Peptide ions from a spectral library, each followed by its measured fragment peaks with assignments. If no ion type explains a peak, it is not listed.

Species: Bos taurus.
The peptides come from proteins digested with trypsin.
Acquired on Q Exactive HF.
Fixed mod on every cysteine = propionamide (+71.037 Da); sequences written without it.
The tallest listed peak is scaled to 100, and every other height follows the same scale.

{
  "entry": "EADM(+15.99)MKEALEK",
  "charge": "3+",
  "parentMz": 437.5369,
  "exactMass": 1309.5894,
  "mz": [102.055, 104.053, 129.102, 130.087, 147.113, 157.133, 173.092, 183.076, 185.129, 258.145, 260.143, 263.069, 276.155, 298.102, 350.698, 359.210, 389.239, 424.730, 445.138, 460.279, 466.246, 498.242, 523.763, 546.755, 555.761, 559.282, 571.310, 589.320, 591.280, 717.408, 848.457],
  "i": [38, 9, 100, 36, 58, 19, 43, 38, 9, 29, 13, 13, 30, 16, 12, 9, 20, 21, 51, 32, 12, 26, 28, 11, 53, 13, 17, 34, 13, 19, 16],
  "ann": ["a1", "M immonium", "y1-H2O", "y1-NH3", "y1", "AL-CO internal", "a2", "b2-H2O", "AL internal", "y2-H2O", "MK internal", "DM(+15.99) internal", "y2", "b3-H2O", "y6-NH3²⁺", "y6²⁺", "y3", "y7²⁺", "b4-H2O", "y4", "y8-CH4SO²⁺", "y8²⁺", "y9-CH4SO²⁺", "y9-H2O²⁺", "y9²⁺", "y10-CH4SO²⁺", "y5-H2O", "y5", "y10²⁺", "y6", "y7"]
}
Conf.: confident

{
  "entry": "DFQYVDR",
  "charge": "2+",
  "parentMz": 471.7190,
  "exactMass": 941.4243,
  "mz": [72.081, 84.045, 88.040, 101.071, 120.081, 136.075, 158.093, 175.119, 235.107, 245.093, 263.102, 273.119, 290.145, 331.665, 389.213, 391.158, 552.277, 662.325, 663.310, 680.334],
  "i": [32, 25, 15, 48, 25, 13, 4, 37, 100, 5, 15, 4, 12, 25, 21, 4, 49, 4, 18, 24],
  "ann": ["V immonium", "Q-NH3 immonium", "a1", "Q immonium", "F immonium", "Y immonium", "y1-NH3", "y1", "a2", "b2-H2O", "b2", "y2-NH3", "y2", "y5-H2O²⁺", "y3", "b3", "y4", "y5-H2O", "y5-NH3", "y5"]
}
Conf.: confident

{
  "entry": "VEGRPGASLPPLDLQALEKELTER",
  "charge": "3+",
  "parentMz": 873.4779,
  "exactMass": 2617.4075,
  "mz": [201.123, 229.117, 242.149, 308.198, 405.206, 423.225, 442.241, 482.762, 509.281, 518.294, 531.289, 544.795, 587.831, 599.834, 645.342, 647.332, 665.370, 701.890, 754.380, 765.920, 775.423, 797.434, 801.420, 849.455, 867.471, 867.788, 876.478, 887.455, 904.479, 1017.558, 1088.590, 1174.641, 1216.642, 1289.676, 1329.726, 1402.760, 1444.762, 1654.888],
  "i": [9, 12, 8, 8, 8, 31, 18, 24, 12, 10, 12, 8, 8, 8, 19, 26, 36, 9, 10, 8, 28, 18, 21, 7, 100, 17, 47, 12, 38, 39, 52, 9, 25, 35, 10, 11, 8, 15],
  "ann": ["a2", "b2", "LQ internal", "LPP internal", "y3", "PPLD internal", "b4", "b10²⁺", "y8²⁺", "y4", "b11²⁺", "y9²⁺", "b12²⁺", "y10-H2O²⁺", "b13²⁺", "y5", "y11²⁺", "b14²⁺", "b8", "b15²⁺", "y6", "y22³⁺", "b16²⁺", "b9-H2O", "b9", "parent-NH3³⁺", "y15²⁺", "y7-NH3", "y7", "y8", "y9", "b12", "y10", "b13", "y11", "b14", "y12", "y14"]
}
Conf.: confident

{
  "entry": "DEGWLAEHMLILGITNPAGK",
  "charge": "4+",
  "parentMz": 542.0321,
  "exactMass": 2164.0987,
  "mz": [159.092, 169.097, 171.113, 186.124, 186.616, 204.134, 212.103, 217.082, 226.118, 244.108, 245.077, 275.172, 283.140, 294.161, 302.098, 354.214, 372.225, 460.183, 469.246, 486.268, 488.181, 570.292, 587.315, 591.771, 700.401, 739.411, 740.401, 757.420, 870.502, 1069.442, 1182.527, 1295.609],
  "i": [25, 6, 6, 6, 8, 20, 5, 50, 7, 13, 33, 14, 7, 5, 11, 9, 100, 9, 5, 28, 7, 5, 84, 5, 10, 5, 5, 45, 9, 22, 40, 15],
  "ann": ["W immonium", "PA internal", "LG internal", "y2-H2O", "y4²⁺", "y2", "NP internal", "a2", "PAG internal", "GW internal", "b2", "y3", "NPA internal", "y6²⁺", "b3", "y4-H2O", "y4", "a4", "y5-NH3", "y5", "b4", "y6-NH3", "y6", "b10²⁺", "y7", "y8-H2O", "y8-NH3", "y8", "y9", "b9", "b10", "b11"]
}
Conf.: confident